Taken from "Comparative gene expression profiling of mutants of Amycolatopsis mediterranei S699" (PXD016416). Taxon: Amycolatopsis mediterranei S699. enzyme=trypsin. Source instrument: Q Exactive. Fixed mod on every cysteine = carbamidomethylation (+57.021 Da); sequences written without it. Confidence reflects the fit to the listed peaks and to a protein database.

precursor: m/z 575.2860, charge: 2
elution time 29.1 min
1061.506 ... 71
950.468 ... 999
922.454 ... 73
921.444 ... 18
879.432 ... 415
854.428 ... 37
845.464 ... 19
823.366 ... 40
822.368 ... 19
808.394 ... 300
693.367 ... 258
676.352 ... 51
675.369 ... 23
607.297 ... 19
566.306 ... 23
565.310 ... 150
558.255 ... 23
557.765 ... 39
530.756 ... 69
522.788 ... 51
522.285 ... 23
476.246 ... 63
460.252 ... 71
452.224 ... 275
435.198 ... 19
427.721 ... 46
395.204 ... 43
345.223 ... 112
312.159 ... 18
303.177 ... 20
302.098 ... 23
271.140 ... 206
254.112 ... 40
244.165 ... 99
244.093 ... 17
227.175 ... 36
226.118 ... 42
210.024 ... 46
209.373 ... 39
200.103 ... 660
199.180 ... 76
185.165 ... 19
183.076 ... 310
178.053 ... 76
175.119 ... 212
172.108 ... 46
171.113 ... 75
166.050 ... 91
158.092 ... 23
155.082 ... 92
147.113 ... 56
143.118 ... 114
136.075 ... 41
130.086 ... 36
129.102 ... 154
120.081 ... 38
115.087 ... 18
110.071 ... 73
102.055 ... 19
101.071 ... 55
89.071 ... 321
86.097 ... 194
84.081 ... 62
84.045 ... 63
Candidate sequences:
1) AQAADQLGGYR, probability 0.99
Elemental formula: C48H76N16O17
Calculated mass: 1148.5574 Da
Precursor mass error: +0.0 ppm
Explained intensity: 68%
Bond coverage: 8 of 10
Source protein: 1D-myo-inositol 2-acetamido-2-deoxy-alpha-D-glucopyranoside deacetylase (mshB, A0A9R0P5J2)
Organism: Amycolatopsis mediterranei
Order not fixed by the main ion series: A1-Q2, G9-Y10
Interpreted peaks: y9 at 950.468, b2 at 200.103, y8 at 879.432, b2-NH3 at 183.076, y7 at 808.394, y4 at 452.224, y6 at 693.367, y1 at 175.119, b3 at 271.140, imm. L/I at 86.097, y5 at 565.310, internal LG-CO at 143.118, internal LG at 171.113, y10-NH3 at 1061.506, y10-H2O(2+) at 530.756, imm. Q-NH3 at 84.045, imm. Q at 101.071, a2 at 172.108, y3 at 395.204, imm. Y at 136.075, b3-NH3 at 254.112, y1-NH3 at 158.092, y4-NH3 at 435.198, internal DQ at 244.093